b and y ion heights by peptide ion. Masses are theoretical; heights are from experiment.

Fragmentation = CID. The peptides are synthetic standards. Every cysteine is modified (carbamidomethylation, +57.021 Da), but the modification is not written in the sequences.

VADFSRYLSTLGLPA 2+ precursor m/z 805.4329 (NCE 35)
300.192 2 y3
357.213 5 y4
470.297 4 y5
571.345 3 y6
627.330 2 b11^2
655.841 39 b12^2
658.377 9 y7
662.867 9 y12^2
676.341 3 b6
712.383 66 b13^2
760.909 9 b14^2
771.461 2 y8
839.405 2 b7
934.524 1 y9
952.489 25 b8
1039.521 6 b9
1140.568 8 b10
1253.652 28 b11
1310.674 11 b12
1423.758 100 b13

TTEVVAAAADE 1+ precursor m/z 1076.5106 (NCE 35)
431.214 2 b4
476.199 2 y5
530.282 6 b5
547.236 11 y6
601.319 15 b6
646.304 7 y7
672.356 31 b7
743.393 73 b8
745.373 4 y8
814.430 100 b9
874.415 2 y9
929.457 83 b10

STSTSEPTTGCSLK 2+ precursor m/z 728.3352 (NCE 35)
347.229 2 y3
377.167 1 b4
464.199 1 b5
507.260 2 y4
540.255 5 y10^2
564.281 6 y5
590.779 2 y11^2
593.241 9 b6
634.295 15 y12^2
665.329 5 y6
766.376 2 y7
791.342 1 b8
863.429 100 y8
892.389 2 b9
992.472 18 y9
1079.504 13 y10
1109.442 2 b11
1180.551 4 y11
1267.583 2 y12
1309.558 2 b13

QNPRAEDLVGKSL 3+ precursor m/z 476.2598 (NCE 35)
219.134 11 y2
243.109 11 b2
252.163 16 y5^2
340.162 5 b3
404.250 100 y4
406.188 11 b7^2
462.730 21 b8^2
466.258 11 y9^2
503.319 95 y5
512.265 11 b9^2
592.835 89 y11^2
604.823 5 b11^2
616.403 16 y6
648.339 11 b12^2
649.857 11 y12^2
731.430 5 y7

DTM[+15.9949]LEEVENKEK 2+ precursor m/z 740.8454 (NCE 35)
276.155 6 y2
364.117 18 b3
373.706 1 y6^2
404.250 6 y3
438.227 1 y7^2
477.201 10 b4
518.293 34 y4
559.290 9 y9^2
603.271 2 b10^2
606.244 16 b5
632.808 46 y10^2
647.336 37 y5
667.793 5 b11^2
683.332 100 y11^2
746.404 15 y6
834.355 13 b7
875.447 58 y7
963.398 9 b8
1004.490 63 y8
1077.440 2 b9
1117.573 35 y9
1205.535 2 b10
1264.609 2 y10
1334.578 15 b11

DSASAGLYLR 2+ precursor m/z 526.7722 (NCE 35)
175.119 9 y1
203.066 5 b2
274.103 8 b3
288.203 15 y2
361.135 15 b4
390.224 2 y7^2
425.743 14 y8^2
432.173 23 b5
451.266 42 y3
469.259 2 y9^2
489.194 7 b6
564.350 13 y4
602.278 20 b7
621.372 100 y5
692.409 37 y6
765.341 7 b8
779.441 39 y7
850.478 14 y8
878.425 7 b9

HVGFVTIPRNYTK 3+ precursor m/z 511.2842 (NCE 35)
147.113 1 y1
237.135 32 b2
248.160 2 y2
321.174 1 b6^2
389.714 8 y6^2
441.224 4 b4
446.256 3 y7^2
496.780 10 y8^2
504.293 4 b9^2
540.293 5 b5
546.314 8 y9^2
561.314 3 b10^2
619.848 3 y10^2
641.341 10 b6
642.846 9 b11^2
648.359 100 y11^2
681.368 1 y5
693.370 12 b12^2
697.893 58 y12^2
754.425 3 b7
778.421 35 y6
891.505 3 y7
992.552 4 y8